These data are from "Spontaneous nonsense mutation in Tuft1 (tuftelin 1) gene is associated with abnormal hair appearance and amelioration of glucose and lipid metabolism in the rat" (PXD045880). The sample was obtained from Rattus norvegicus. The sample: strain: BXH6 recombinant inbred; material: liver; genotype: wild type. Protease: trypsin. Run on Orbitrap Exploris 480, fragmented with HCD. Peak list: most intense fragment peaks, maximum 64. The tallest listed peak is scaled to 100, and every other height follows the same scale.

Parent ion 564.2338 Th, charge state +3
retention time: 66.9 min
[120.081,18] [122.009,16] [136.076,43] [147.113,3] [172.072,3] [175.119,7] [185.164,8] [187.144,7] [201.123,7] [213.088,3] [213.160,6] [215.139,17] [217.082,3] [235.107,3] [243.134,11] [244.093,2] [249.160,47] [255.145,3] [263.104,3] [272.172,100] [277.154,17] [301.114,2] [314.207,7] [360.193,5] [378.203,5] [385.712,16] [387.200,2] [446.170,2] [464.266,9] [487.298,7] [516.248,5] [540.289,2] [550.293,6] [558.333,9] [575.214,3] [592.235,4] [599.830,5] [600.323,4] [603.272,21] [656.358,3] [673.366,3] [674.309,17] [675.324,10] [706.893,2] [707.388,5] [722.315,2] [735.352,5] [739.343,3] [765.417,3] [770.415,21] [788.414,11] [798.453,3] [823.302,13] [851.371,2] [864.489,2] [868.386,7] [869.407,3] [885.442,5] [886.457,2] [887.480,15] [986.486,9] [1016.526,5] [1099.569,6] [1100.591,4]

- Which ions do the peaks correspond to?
  175.119 y1 +R, 272.172 y2 +P, 387.200 y3 +D, 516.248 y4 +E, 603.272 y5 +S, 674.309 y6 +A, 823.302 y7 +C(+45.99), 277.154 b2 +YI, 739.343 b7, 868.386 b8 +E, 255.145 y2-NH3, 722.315 b7-NH3, 851.371 b8-NH3, 249.160 a2, 172.072 int(GN), 201.123 int(IS), 213.088 int(DP), 217.082 int(SE), 244.093 int(NE), 301.114 int(GNE), 120.081 imm F, 136.076 imm Y

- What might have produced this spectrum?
  YISGFGNEC(+45.99)ASEDPR, 99%